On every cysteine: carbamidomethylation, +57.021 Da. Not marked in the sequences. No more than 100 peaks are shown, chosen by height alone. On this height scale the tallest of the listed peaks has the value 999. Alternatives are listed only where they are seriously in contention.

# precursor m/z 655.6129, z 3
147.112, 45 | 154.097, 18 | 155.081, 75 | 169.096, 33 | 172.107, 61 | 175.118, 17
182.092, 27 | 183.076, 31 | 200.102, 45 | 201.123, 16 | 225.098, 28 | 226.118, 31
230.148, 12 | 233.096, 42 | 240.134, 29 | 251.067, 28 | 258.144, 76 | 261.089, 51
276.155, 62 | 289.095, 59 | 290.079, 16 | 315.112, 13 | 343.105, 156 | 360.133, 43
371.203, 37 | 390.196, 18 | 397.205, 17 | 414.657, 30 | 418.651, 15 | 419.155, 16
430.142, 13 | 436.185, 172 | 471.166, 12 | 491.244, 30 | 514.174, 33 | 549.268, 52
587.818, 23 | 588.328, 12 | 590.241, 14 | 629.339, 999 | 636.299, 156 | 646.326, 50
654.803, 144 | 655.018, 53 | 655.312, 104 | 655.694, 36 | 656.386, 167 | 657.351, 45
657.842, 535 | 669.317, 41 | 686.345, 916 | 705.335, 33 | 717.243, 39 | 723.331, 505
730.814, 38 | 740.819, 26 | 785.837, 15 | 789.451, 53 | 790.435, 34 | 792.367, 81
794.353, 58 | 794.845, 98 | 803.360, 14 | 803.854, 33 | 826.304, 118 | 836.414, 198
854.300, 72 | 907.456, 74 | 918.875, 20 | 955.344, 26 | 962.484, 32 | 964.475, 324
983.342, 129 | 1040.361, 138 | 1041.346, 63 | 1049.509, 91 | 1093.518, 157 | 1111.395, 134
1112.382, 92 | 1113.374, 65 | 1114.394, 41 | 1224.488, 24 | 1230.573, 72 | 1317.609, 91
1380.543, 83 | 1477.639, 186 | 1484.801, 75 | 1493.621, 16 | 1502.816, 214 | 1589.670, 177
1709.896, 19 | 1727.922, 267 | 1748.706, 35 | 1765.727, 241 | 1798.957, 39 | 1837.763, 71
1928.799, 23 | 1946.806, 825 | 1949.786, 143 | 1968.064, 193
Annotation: {"147.112": "y1+ +K", "276.155": "y2+ +E", "436.185": "y3+ +C", "549.268": "y4+ +L", "636.299": "y5+ +S", "723.331": "y6+ +S", "836.414": "y7+ +L", "907.456": "y8+ +A", "964.475": "y9+ +G", "1093.518": "y10+ +E", "1230.573": "y11+ +H", "1317.609": "y12+ +S", "1477.639": "y13+ +C", "803.360": "y14++ +Q", "1765.727": "y15+ +C", "918.875": "y16++ +A", "200.102": "b2+ +QA", "360.133": "b3+ +C", "258.144": "y2-H2O+", "419.155": "y3-NH3+", "730.814": "y13-NH3++", "794.353": "y14-H2O++", "794.845": "y14-NH3++", "1748.706": "y15-NH3+", "182.092": "b2-H2O+", "183.076": "b2-NH3+", "343.105": "b3-NH3+", "471.166": "b4-NH3+", "717.243": "b6-H2O+", "854.300": "b7-H2O+", "983.342": "b8-H2O+", "1040.361": "b9-H2O+", "1041.346": "b9-NH3+", "1111.395": "b10-H2O+", "1112.382": "b10-NH3+", "1224.488": "b11-H2O+", "172.107": "a2+"}
Proposed sequence: QACQCSHEGALSSLCEK
Conf.: secure
Modified residues: only the fixed ones | Formula: C76H125N25O30S3 | Calculated mass: 1963.8186 Da | Intensity explained: 36% | Observed mass: 1963.817 Da | Specificity: one end was not made by the enzyme

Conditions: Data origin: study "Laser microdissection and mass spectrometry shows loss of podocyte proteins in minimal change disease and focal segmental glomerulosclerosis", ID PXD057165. The sample was sourced from Homo sapiens. The sample: material: kidney glomeruli (laser-microdissected, FFPE biopsy); clinical group: membranous nephropathy. The sample was digested using trypsin. Spectra were acquired on Q Exactive.